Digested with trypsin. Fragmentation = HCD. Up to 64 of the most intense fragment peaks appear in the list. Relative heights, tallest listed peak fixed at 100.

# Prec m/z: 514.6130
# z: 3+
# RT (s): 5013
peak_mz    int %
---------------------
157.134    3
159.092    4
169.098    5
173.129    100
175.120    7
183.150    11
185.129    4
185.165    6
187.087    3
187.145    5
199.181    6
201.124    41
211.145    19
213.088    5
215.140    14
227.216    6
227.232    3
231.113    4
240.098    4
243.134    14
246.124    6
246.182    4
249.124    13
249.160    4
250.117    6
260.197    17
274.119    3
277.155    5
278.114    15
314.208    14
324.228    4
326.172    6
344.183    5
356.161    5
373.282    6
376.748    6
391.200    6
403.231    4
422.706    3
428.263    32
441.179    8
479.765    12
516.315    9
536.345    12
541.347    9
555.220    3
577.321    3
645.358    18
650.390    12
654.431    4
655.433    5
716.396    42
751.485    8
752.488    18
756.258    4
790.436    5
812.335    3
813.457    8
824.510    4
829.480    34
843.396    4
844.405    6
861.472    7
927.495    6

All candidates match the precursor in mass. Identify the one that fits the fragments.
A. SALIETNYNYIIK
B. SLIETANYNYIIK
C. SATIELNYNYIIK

SLIETANYNYIIK, labeled B. How many b and y ions does each candidate match? 7 for A, 9 for B and 7 for C.

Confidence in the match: 0.99
Ions assigned: 173.129 = a2 | 187.145 = y3²⁺ | 201.124 = b2 | 260.197 = y2 | 314.208 = b3 | 326.172 = internal IET-H2O | 344.183 = internal IET | 373.282 = y3 | 391.200 = internal NYI | 441.179 = internal YNY | 536.345 = y4 | 555.220 = internal NYNY | 650.390 = y5 | 813.457 = y6 | 927.495 = y7